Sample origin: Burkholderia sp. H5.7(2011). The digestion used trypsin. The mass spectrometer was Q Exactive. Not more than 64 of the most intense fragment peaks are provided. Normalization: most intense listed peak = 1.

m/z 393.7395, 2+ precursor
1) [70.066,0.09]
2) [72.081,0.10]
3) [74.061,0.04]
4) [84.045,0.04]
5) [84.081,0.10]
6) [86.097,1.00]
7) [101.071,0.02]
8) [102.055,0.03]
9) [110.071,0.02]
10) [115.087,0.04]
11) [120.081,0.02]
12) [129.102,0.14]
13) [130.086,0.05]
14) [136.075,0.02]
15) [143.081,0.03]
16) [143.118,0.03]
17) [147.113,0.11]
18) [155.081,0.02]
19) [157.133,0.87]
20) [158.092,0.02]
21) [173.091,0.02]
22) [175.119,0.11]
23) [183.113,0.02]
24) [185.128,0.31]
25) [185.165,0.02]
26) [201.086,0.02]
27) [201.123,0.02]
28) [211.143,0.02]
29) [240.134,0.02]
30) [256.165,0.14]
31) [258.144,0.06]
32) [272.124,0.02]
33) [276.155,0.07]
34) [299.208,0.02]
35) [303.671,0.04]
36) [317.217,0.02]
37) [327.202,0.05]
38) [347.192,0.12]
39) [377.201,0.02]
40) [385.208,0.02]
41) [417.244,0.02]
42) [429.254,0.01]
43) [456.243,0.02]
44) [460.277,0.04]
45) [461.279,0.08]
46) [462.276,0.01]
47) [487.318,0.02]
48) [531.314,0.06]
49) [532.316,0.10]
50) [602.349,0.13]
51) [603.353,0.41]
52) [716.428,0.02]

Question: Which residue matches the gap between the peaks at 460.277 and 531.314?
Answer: gap=71.037; residue=alanine (A); residue mass=71.037

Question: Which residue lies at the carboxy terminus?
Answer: Lysine, written K.

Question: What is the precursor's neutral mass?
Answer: With 1.00728 as the proton mass, (m/z − 1.00728) × 2 = 785.464 Da.

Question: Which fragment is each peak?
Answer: y1 = 147.113 | y2 = 276.155 | y3 = 347.192 | y4 = 460.277 | y5 = 531.314 | y6 = 602.349 | b2 = 185.128 | b3 = 256.165 | b4 = 327.202 | y1-H2O = 129.102 | y1-NH3 = 130.086 | y2-H2O = 258.144 | a2 = 157.133 | a4 = 299.208 | AA-CO internal = 115.087 | AA internal = 143.081 | AE-CO internal = 173.091 | AE internal = 201.086 | ALAE internal = 385.208 | Imm-E-H2O = 84.045 | Imm-K-NH3 = 84.081 | Imm-L/I = 86.097 | Imm-E = 102.055

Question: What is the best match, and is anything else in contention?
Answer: ALAALAEK
Match probability: 99%

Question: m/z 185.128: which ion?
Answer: The ion b2 accounts for m/z 185.128: the first 2 residues (AL), charge 1+.

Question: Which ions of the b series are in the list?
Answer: b2, b3 and b4.

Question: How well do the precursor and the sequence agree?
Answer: That is an error of -0.3 ppm, since the calculated m/z is 393.7396.

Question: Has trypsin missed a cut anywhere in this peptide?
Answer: No, none.